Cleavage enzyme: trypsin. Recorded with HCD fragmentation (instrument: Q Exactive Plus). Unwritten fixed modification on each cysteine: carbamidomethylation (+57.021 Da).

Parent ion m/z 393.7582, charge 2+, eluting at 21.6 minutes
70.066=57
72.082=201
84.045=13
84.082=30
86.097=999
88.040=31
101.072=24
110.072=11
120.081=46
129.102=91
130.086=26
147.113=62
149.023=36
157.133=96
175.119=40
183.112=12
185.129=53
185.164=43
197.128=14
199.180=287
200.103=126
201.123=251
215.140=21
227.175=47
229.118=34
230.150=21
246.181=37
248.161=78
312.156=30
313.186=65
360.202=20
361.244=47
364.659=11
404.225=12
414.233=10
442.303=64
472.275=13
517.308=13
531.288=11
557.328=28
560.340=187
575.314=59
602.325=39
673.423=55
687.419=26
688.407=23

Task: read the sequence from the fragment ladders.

Given a precursor m/z of 393.7582 and a charge of 2+, the neutral mass equals 785.502 Da.

y series read C-terminus first; origin at water plus a proton (19.018):
y1 147.113: +128.095 = K
y2 248.161: +101.048 = T
y3 361.244: +113.083 = L/I
y5 560.340: +199.096 = possibly A + Q (order not shown)
y6 673.423: +113.083 = L/I
Gap between the last y ion and the whole peptide (MH+): 113.09 = L/I

The steps fix LL[199.096]LTK, where a mass stands for residues that they leave open. Read L as L or I.

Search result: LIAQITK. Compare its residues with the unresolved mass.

199.096: AQ, 199.096 by calculation
Peptide mass: 785.501 Da (calculated).

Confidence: almost certain, 98%
What each peak is:
84.045: imm. Q-17
84.082: imm. K-17
86.097: imm. L/I
101.072: imm. Q
129.102: y_1-18
130.086: y_1-17
147.113: y_1
157.133: int IA-28
185.129: int IA
197.128: int IT-18
199.180: a_2
200.103: int AQ
215.140: int IT
227.175: b_2
230.150: y_2-18
248.161: y_2
313.186: int IAQ
361.244: y_3
414.233: int AQIT
472.275: y_4-17
560.340: y_5
673.423: y_6